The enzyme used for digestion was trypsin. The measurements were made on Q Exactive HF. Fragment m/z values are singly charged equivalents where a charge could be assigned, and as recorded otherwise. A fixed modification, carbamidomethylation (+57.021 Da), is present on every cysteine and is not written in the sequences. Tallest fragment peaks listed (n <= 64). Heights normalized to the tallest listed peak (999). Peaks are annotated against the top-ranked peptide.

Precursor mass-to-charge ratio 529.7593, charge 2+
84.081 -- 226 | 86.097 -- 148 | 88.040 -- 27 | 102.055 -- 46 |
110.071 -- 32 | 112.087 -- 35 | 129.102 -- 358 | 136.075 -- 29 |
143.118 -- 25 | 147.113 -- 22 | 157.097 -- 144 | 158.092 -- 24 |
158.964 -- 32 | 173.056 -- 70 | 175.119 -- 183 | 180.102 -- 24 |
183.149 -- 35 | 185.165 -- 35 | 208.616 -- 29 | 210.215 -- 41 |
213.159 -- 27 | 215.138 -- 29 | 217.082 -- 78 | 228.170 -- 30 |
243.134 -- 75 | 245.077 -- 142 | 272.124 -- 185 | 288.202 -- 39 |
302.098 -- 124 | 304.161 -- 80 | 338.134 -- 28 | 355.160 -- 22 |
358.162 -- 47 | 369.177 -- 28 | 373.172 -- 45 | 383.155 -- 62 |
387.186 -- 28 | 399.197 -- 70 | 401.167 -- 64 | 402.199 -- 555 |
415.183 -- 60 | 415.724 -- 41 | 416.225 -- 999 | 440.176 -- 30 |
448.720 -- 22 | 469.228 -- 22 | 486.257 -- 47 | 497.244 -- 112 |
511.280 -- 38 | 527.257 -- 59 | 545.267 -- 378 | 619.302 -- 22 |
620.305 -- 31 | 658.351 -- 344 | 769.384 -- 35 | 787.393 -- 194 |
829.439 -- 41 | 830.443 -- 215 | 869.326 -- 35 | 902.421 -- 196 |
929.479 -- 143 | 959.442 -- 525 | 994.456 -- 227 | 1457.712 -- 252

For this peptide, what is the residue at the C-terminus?
Arginine, i.e. R.

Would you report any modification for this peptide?
No, none.

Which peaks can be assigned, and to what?
y1 at 175.119; y4 at 416.225; y5 at 545.267; y6 at 658.351; y7 at 787.393; y8 at 902.421; y9 at 959.442; b2 at 157.097; b3 at 272.124; b4 at 401.167; y1-NH3 at 158.092; y4-NH3 at 399.197; y5-H2O at 527.257; y7-H2O at 769.384; b4-H2O at 383.155; a2 at 129.102; a4 at 373.172; int(GD) at 173.056; int(EL-CO) at 215.138; int(DE-CO) at 217.082; int(EL) at 243.134; int(DE) at 245.077; int(GDE) at 302.098; int(DEL) at 358.162; int(GDEL) at 415.183; int(ELEP) at 469.228; imm L/I at 86.097; imm D at 88.040; imm E at 102.055; imm R-NH3 at 112.087

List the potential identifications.
VGDELEPGSR - firm

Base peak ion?
The m/z 416.225 peak is y4, meaning the last 4 residues (PGSR), charge 1+.

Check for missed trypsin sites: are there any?
Missed sites: 0.